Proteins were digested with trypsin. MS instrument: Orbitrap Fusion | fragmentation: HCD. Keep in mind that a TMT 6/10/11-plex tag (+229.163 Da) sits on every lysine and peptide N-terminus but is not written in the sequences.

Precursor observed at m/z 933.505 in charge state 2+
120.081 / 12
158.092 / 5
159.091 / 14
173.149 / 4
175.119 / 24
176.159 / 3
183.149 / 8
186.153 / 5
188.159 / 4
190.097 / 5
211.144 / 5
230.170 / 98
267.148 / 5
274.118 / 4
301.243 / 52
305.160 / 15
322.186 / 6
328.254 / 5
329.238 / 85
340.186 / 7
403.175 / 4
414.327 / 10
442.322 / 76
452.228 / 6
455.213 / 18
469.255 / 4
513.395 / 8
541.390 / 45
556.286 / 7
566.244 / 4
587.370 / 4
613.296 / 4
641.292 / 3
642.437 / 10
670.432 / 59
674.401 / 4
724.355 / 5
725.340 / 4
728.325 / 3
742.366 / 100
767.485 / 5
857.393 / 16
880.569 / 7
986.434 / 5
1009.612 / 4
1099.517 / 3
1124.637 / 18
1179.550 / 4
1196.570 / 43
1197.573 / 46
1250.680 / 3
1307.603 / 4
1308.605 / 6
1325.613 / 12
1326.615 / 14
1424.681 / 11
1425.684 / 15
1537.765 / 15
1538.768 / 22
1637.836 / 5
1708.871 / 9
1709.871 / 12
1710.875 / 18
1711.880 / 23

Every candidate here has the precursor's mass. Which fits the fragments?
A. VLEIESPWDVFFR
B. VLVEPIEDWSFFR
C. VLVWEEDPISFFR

Answer: B

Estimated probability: 0.99
Matched peaks: imm F 120.081 | y1-NH3 158.092 | imm W 159.091 | y1 175.119 | internal PI-CO 183.149 | internal PI 211.144 | intact tag 230.170 | internal WS 274.118 | a1 301.243 | y2-NH3 305.160 | y2 322.186 | b1 329.238 | internal EPI 340.186 | a2 414.327 | b2 442.322 | y3-NH3 452.228 | internal PIED 455.213 | y3 469.255 | a3 513.395 | b3 541.390 | y4 556.286 | internal PIEDW 641.292 | a4 642.437 | b4 670.432 | y5-H2O 724.355 | y5-NH3 725.340 | internal PIEDWS 728.325 | y5 742.366 | b5 767.485 | y6 857.393 | b6 880.569 | y7 986.434 | b7 1009.612 | y8 1099.517 | b8 1124.637 | y9-NH3 1179.550 | y9 1196.570 | y9 M+1 1197.573 | y10-H2O 1307.603 | y10-H2O M+1 1308.605 | y10 1325.613 | y10 M+1 1326.615 | y11 1424.681 | y11 M+1 1425.684 | y12 1537.765 | y12 M+1 1538.768